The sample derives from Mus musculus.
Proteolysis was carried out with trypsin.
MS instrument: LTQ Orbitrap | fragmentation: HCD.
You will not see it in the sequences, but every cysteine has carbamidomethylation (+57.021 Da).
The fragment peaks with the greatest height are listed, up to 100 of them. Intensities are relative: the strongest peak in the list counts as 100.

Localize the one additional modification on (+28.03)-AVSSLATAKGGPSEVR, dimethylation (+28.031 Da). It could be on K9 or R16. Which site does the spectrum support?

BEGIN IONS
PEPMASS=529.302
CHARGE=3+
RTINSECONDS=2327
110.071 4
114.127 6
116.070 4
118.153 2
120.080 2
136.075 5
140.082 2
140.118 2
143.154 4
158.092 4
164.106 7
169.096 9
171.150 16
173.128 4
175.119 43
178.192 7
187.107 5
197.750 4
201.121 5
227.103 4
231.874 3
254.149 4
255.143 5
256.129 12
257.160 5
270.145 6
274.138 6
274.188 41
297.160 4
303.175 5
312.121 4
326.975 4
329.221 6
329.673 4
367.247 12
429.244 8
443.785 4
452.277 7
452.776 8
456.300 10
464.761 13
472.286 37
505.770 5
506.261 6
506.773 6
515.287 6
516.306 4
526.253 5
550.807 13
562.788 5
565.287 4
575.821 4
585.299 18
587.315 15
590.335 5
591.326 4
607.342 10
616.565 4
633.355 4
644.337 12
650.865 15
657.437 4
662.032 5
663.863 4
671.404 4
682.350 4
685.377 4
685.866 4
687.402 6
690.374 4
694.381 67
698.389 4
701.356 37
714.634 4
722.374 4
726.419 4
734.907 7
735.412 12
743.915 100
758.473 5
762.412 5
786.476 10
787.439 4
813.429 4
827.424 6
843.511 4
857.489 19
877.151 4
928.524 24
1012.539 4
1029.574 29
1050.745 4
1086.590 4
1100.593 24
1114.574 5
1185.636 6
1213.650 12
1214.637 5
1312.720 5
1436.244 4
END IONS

Result: site K9, (+28.03)-AVSSLATAK(+28.03)GGPSEVR. The evidence from y1 at 175.119, y2 at 274.188 and y7 at 701.356 fits K9 and not R16.

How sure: high
Fragment matches:
ion	m/z
y1-NH3	158.092
VS-H2O internal	169.096
a2	171.150
SL-CO internal	173.128
y1	175.119
VS internal	187.107
SL internal	201.121
VSS-H2O internal	256.129
y2-NH3	257.160
VSS internal	274.138
y2	274.188
TAK(+28.03) internal	329.221
y8(2+)	429.244
y9(2+)	464.761
y10-NH3(2+)	506.773
y10(2+)	515.287
y11(2+)	550.807
y5	587.315
y12(2+)	607.342
y6	644.337
y13(2+)	650.865
y14-H2O(2+)	685.377
y14-NH3(2+)	685.866
y14(2+)	694.381
y7	701.356
y15-H2O(2+)	734.907
y15-NH3(2+)	735.412
y15(2+)	743.915
y8	857.489
y9	928.524
y10-NH3	1012.539
y10	1029.574
y11	1100.593
b14	1312.720